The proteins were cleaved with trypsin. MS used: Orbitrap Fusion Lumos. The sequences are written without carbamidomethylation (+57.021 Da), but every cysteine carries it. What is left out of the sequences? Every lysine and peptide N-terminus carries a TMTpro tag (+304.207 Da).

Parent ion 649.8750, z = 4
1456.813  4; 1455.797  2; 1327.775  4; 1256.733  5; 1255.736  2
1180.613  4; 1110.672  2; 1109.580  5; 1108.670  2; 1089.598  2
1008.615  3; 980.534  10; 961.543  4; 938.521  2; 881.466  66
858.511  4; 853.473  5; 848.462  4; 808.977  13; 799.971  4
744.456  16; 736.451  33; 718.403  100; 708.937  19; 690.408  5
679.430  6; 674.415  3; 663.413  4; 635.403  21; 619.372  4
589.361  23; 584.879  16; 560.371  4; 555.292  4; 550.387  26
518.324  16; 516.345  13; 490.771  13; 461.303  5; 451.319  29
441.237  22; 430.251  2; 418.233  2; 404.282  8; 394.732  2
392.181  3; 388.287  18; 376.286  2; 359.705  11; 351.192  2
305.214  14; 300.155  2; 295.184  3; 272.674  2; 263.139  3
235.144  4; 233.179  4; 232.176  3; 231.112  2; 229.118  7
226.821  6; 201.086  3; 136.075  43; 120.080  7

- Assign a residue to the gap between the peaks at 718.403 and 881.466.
  That is a gap of 163.063, so it matches tyrosine (Y) (residue mass 163.063).

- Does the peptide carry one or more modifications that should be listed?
  None.

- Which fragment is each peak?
  451.319 y1 +K, 550.387 y2 +V, 679.430 y3 +E, 736.451 y4 +G, 584.879 y5++ +K, 635.403 y6++ +T, 708.937 y7++ +F, 744.456 y8++ +A, 808.977 y9++ +E, 858.511 y10++ +V, 404.282 b1 +V, 518.324 b2 +N, 589.361 b3 +A, 718.403 b4 +E, 881.466 b5 +Y, 980.534 b6 +V, 1109.580 b7 +E, 1180.613 b8 +A, 799.971 y9-H2O++, 376.286 a1, 690.408 a4, 853.473 a5, 201.086 internal AE, 229.118 internal VE, 235.144 internal YV-CO, 263.139 internal YV, 300.155 internal VEA, 392.181 internal EYV, 619.372 internal KGE, 120.080 imm F, 136.075 imm Y, 305.214 intact tag

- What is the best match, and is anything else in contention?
  1. VNAEYVEAFTKGEVK | 99%

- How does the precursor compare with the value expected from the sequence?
  Calc. m/z 649.8755, error -0.8 ppm.

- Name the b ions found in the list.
  b1, b2, b3, b4, b5, b6, b7 and b8.